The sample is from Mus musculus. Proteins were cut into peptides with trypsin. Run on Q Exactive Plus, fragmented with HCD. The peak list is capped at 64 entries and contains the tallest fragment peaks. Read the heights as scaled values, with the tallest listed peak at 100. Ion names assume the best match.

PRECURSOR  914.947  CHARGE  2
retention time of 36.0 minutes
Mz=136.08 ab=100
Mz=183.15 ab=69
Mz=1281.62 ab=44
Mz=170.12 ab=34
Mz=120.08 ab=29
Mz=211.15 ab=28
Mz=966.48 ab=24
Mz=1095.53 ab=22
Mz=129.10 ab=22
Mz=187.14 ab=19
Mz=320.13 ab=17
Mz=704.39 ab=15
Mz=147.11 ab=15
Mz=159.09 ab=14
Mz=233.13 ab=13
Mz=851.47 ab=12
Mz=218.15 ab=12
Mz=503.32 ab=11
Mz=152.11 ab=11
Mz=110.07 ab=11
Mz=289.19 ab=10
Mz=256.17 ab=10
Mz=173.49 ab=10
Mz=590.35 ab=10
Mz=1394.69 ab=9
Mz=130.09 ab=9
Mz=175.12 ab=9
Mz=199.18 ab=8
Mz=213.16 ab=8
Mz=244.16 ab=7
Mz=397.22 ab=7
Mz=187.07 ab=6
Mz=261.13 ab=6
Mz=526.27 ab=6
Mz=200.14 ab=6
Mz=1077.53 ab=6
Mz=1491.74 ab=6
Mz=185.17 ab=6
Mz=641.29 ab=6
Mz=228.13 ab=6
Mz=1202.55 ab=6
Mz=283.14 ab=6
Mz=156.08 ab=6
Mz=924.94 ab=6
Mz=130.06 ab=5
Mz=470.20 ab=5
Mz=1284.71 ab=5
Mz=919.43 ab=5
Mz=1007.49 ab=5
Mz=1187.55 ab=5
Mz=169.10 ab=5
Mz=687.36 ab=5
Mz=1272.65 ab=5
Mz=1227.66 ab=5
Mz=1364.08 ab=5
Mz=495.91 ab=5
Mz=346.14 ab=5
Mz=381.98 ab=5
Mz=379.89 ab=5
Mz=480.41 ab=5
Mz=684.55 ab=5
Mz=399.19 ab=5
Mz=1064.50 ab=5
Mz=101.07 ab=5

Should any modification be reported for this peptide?
Yes, it bears hydroxyisobutyrylation on K12.

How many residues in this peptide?
Residues: 15.

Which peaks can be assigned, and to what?
immonium F 120.08, y1-H2O 129.10, y1-NH3 130.09, immonium Y 136.08, y1 147.11, immonium W 159.09, int. PI-CO 183.15, y2-H2O 200.14, int. PI 211.15, y2 218.15, int. YP-CO 233.13, int. YP 261.13, y3 289.19, b3-H2O 320.13, int. PIW 397.22, y4 503.32, int. PIWE 526.27, y5 590.35, int. PIWED 641.29, y6-NH3 687.36, y6 704.39, y7 851.47, y8 966.48, y9-H2O 1077.53, y9 1095.53, y10 1281.62, y11 1394.69, y12 1491.74

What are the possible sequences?
SSYPIWEDFNSK(hib)AAK
Conf.: strong

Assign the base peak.
Assignment for m/z 136.08: immonium Y, i.e. the immonium ion of tyrosine.

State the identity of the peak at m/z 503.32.
At m/z 503.32: y4, corresponding to the last 4 residues (KAAK), charge 1+.

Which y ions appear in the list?
y1, y2, y3, y4, y5, y6, y7, y8, y9, y10, y11 and y12.